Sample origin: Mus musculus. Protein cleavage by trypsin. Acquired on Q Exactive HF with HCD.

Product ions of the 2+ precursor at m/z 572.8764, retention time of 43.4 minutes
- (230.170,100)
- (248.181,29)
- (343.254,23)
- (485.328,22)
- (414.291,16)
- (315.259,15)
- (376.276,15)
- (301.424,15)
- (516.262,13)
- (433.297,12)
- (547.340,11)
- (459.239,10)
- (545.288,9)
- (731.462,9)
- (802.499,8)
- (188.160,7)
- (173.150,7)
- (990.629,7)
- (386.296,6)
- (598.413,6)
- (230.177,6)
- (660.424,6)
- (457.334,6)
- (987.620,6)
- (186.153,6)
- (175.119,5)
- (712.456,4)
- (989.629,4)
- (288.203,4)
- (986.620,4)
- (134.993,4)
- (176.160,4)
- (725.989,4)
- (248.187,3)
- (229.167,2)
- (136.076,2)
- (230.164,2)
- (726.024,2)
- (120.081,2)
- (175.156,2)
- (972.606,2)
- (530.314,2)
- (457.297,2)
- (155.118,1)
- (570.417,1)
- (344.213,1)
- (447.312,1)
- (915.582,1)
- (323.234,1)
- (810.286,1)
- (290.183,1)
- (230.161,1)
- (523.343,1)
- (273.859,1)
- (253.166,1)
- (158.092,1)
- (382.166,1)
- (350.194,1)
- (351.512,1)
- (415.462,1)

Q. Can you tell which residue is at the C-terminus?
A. Residue: lysine (K).

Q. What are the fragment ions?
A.
376.276 y1
433.297 y2
547.340 y3
660.424 y4
731.462 y5
802.499 y6
343.254 b1
414.291 b2
485.328 b3
598.413 b4
712.456 b5
530.314 y3-17
315.259 a1
386.296 a2
457.334 a3
570.417 a4
230.170 cleaved tag

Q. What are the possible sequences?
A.
1) (+229.16)-LAALNGK(+229.16), probability 99%

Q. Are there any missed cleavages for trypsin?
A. No site was missed.

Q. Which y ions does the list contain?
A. y1, y2, y3, y4, y5 and y6.

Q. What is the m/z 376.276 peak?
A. The m/z 376.276 peak is y1, meaning the last residue (K), charge 1+.